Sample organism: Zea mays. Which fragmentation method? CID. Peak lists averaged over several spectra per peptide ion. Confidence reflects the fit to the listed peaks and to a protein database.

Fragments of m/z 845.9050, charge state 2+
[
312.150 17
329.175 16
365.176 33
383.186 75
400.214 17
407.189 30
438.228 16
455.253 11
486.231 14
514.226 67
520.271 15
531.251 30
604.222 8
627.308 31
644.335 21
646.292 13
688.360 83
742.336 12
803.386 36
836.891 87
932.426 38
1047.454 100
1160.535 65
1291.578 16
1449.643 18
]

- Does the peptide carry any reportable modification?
  None to report.

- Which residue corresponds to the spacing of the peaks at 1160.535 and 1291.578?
  With a residue mass of 131.040, methionine (M) matches the gap of 131.043.

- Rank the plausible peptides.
  QLSAMLDEDPALMEK
Assignment confidence: secure

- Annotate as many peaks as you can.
  1047.45 is y9, 836.89 is precursor-H2O(2+), 688.36 is y6, 383.19 is b4-NH3, 514.23 is b5-NH3, 1160.54 is y10, 932.43 is y8, 803.39 is y7, 627.31 is b6-NH3, 531.25 is b5, 407.19 is y3, 644.34 is b6, 1449.64 is y13, 400.21 is b4, 312.15 is b3-NH3, 1291.58 is y11, 329.18 is b3, 520.27 is y4, 646.29 is y11(2+), 742.34 is b7-NH3

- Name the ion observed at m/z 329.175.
  At m/z 329.175 the ion is b3, which denotes the first 3 residues (QLS), charge 1+.